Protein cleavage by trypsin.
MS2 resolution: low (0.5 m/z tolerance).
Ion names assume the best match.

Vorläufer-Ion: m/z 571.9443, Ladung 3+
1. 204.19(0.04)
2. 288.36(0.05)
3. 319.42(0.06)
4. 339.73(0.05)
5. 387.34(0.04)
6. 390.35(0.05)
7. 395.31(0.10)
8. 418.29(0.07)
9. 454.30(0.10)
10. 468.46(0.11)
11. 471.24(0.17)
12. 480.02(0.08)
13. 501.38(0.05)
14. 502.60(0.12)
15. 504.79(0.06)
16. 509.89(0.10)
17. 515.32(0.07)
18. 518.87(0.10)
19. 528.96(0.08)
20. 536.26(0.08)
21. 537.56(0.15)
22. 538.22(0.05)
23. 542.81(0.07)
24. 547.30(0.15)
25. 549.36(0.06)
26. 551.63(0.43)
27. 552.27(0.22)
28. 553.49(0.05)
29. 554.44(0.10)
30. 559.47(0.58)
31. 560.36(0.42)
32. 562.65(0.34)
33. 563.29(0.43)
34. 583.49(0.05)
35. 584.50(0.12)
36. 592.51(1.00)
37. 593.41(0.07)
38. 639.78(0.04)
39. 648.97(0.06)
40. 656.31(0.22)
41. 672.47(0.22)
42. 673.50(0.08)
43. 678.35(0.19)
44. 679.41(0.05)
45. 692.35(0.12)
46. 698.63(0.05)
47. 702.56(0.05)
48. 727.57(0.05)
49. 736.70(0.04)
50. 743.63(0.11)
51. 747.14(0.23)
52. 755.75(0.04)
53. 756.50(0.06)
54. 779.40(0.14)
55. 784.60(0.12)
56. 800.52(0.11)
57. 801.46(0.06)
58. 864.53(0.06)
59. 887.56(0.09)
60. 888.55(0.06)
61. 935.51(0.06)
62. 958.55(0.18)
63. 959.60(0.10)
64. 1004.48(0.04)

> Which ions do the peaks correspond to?
m/z 204.19: y2+
m/z 339.73: y6++
m/z 387.34: b3-H2O+
m/z 390.35: y7++
m/z 418.29: y4+
m/z 468.46: b9++
m/z 509.89: b10-H2O++
m/z 518.87: b10++
m/z 536.26: b4+
m/z 547.30: y5+
m/z 552.27: y11-H2O++
m/z 584.50: b11++
m/z 648.97: b12++
m/z 678.35: y6+
m/z 679.41: y6+ 13C
m/z 692.35: b6+
m/z 698.63: b13++
m/z 747.14: b14-H2O++
m/z 779.40: y7+
m/z 784.60: b15++ or y15-H2O++
m/z 864.53: b8+
m/z 935.51: b9+
m/z 1004.48: y10-H2O+

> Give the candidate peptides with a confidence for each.
KLYMGVGDATMEVDGK - 99%

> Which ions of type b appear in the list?
b4, b6, b8, b9, b10, b11, b12 and b13.